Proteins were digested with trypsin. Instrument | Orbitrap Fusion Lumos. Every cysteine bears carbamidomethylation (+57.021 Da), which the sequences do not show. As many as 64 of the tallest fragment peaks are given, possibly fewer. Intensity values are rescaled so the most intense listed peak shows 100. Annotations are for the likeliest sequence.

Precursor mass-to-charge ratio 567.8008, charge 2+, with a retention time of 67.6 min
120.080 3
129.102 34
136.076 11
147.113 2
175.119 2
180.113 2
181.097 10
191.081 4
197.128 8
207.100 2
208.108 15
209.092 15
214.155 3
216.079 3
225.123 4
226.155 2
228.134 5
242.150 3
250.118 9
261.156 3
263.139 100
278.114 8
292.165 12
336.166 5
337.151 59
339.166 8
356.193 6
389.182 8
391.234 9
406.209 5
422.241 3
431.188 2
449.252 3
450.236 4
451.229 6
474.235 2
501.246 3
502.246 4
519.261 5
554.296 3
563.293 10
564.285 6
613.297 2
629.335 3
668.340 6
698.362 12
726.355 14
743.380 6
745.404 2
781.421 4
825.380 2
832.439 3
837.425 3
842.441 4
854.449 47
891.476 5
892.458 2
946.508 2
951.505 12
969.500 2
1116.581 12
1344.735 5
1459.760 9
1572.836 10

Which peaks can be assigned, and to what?
120.08 = F immonium, 136.08 = Y immonium, 208.11 = b2-H2O, 209.09 = b2-NH3, 214.16 = internal QL-CO, 226.16 = internal KP, 228.13 = internal LN, 242.15 = internal QL, 250.12 = internal NY-CO, 263.14 = y2, 278.11 = internal NY, 292.17 = internal YK, 336.17 = b3-H2O, 337.15 = b3-NH3, 356.19 = internal QLN, 391.23 = y3, 406.21 = internal NYK, 449.25 = b4-H2O, 450.24 = b4-NH3, 554.30 = y4, 563.29 = b5-H2O, 668.34 = y5, 726.36 = b6-H2O, 781.42 = y6, 854.45 = b7-H2O, 892.46 = y7-NH3, 951.51 = b8-H2O

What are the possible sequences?
QPQLNYKPF
Estimated confidence: 99%